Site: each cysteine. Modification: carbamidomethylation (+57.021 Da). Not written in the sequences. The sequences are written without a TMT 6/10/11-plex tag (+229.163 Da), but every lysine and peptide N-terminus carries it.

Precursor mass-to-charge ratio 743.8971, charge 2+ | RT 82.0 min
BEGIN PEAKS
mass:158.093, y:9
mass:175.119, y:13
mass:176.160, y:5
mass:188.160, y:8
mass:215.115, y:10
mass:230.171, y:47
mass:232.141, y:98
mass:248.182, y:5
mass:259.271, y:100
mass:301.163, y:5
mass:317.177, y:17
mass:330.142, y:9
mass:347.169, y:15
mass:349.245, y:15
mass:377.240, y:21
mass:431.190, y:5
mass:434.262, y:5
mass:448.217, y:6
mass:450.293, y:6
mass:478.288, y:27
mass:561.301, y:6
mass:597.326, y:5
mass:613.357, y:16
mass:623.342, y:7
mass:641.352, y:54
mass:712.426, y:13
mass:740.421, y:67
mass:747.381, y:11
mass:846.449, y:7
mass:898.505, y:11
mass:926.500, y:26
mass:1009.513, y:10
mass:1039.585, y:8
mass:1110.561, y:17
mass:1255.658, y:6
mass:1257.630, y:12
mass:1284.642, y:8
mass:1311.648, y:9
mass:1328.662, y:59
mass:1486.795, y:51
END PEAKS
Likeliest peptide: FTYVWLTN(deam)GR (very strong)
PTMs: deamidation on N8; Molecular formula: C68[13C]4H104N15[15N]O18; Calculated monoisotopic mass: 1485.7819 Da; Explained intensity: 71%; Neutral mass: 1485.780 Da; Residues whose order the peaks leave open: none
Matched peaks:
y1-17	158.09
y1	175.12
y2-17	215.12
cleaved tag	230.17
y2	232.14
y3-17	330.14
y3	347.17
a1	349.25
b1	377.24
y4-17	431.19
y4	448.22
a2	450.29
b2	478.29
y5	561.30
a3	613.36
b3-18	623.34
b3	641.35
a4	712.43
b4	740.42
y6	747.38
y7	846.45
a5	898.51
b5	926.50
y8	1009.51
b6	1039.59
y9	1110.56
b8	1255.66
parent	1486.80

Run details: Sampled organism(s): Bacillus subtilis PY79. Experimental condition: strain: PY79; material: mature spores; extract: high pH reversed-phase peptide fraction; fraction: 7. Protease: trypsin. MS used: Orbitrap Fusion.